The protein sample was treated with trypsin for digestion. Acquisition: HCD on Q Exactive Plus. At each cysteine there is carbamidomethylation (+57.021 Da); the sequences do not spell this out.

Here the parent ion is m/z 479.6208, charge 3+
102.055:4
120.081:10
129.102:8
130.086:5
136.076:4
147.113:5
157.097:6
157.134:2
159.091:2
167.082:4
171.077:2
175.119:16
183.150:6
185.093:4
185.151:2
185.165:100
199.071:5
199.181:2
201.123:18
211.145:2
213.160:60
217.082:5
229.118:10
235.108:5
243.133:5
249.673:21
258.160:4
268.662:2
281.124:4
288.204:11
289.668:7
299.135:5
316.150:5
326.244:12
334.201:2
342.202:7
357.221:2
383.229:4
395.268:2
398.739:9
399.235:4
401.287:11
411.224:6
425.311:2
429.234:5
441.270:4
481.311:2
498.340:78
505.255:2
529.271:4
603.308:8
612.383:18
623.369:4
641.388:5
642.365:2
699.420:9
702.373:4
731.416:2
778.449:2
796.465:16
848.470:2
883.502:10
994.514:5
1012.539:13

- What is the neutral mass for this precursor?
  1435.841 Da, calculated as (m/z − 1.00728) × 3.

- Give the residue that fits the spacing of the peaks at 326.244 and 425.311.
  The residue matching the gap of 99.067 is valine (V), residue mass 99.068.

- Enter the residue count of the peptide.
  It has 13 residues.

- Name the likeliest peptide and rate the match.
  LVLVESPSNPLLR
Confidence in the match: confident

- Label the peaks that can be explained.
  102.055 immonium E, 157.097 int SP-CO, 167.082 int SP-H2O, 175.119 y1, 183.150 int PL-CO, 185.093 int SP, 185.165 a2, 199.071 int ES-H2O, 201.123 int VE-CO, 211.145 int PL, 213.160 b2, 217.082 int ES, 229.118 int VE, 249.673 y4++, 281.124 int PSN-H2O, 288.204 y2, 299.135 int PSN, 316.150 int VES, 326.244 b3, 342.202 int LVE, 398.739 y7++, 401.287 y3, 425.311 b4, 429.234 int LVES, 441.270 int VLVE, 481.311 y4-NH3, 498.340 y4, 612.383 y5, 623.369 b6-H2O, 641.388 b6, 699.420 y6, 778.449 y7-H2O, 796.465 y7, 883.502 y8, 1012.539 y9

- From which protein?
  Cystathionine gamma-synthase (metB, P00935), residues 140 to 152.

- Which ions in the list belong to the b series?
  b2, b3, b4 and b6.

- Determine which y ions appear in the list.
  y1, y2, y3, y4, y5, y6, y7, y8 and y9.

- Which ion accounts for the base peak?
  Assignment for m/z 185.165: a2, i.e. the first 2 residues (LV), charge 1+, minus CO.